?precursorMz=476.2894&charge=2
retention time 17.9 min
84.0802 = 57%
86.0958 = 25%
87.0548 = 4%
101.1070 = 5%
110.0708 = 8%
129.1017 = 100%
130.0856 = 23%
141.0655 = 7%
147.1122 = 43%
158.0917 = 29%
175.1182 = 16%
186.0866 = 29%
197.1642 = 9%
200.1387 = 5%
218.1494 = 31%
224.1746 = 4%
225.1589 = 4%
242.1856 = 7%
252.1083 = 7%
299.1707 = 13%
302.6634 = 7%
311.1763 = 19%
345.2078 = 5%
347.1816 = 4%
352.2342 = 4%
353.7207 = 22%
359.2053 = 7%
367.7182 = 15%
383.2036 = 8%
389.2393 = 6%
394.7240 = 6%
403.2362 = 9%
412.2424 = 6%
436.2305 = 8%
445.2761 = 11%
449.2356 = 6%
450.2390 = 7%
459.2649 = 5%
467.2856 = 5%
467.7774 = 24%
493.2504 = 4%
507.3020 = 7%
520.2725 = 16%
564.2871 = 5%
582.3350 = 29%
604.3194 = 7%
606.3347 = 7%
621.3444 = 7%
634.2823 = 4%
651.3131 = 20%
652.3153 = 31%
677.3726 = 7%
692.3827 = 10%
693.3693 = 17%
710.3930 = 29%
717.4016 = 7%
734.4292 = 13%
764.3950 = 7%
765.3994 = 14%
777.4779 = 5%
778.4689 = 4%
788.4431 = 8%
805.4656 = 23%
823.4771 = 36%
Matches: {"KLQHNLAK": "99%"}
Modifications: none
Molecular formula: C42H74N14O11
Calculated monoisotopic mass: 950.5661 Da
Precursor error: -2.0 ppm
Intensity explained: 68%
Bonds covered: 7 of 7
Residues the ladder does not order: none
Identified fragments: 147.1122: y1, 218.1494: y2, 445.2761: y4, 582.3350: y5, 710.3930: y6, 823.4771: y7, 412.2424: y7^2, 242.1856: b2, 507.3020: b4, 621.3444: b5, 311.1763: b5^2, 734.4292: b6, 367.7182: b6^2, 805.4656: b7, 403.2362: b7^2, 129.1017: y1-H2O, 130.0856: y1-NH3, 200.1387: y2-H2O, 693.3693: y6-NH3, 224.1746: b2-H2O, 225.1589: b2-NH3, 352.2342: b3-H2O, 604.3194: b5-NH3, 302.6634: b5-NH3^2, 717.4016: b6-NH3, 359.2053: b6-NH3^2, 788.4431: b7-NH3, 394.7240: b7-NH3^2, 101.1070: a1, 467.2856: precursor-H2O^2, 467.7774: precursor-NH3^2, 252.1083: int HN, 436.2305: int HNLA, 493.2504: int LQHN, 84.0802: imm(K-NH3), 86.0958: imm(L/I), 87.0548: imm(N), 110.0708: imm(H)
Likely co-fragmented peptide: NAIMAHHR (2+), giving 175.1182: y1, 186.0866: b2, 299.1707: b3, 449.2356: y3, 520.2725: y4, 651.3131: y5, 764.3950: y6

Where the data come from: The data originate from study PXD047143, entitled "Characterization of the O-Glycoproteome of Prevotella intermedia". organism=Prevotella intermedia ATCC 25611 = DSM 20706. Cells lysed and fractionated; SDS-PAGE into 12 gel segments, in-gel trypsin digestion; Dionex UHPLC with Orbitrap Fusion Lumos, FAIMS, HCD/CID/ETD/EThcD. Proteins were subjected to digestion with trypsin. These spectra were measured on Orbitrap Fusion Lumos.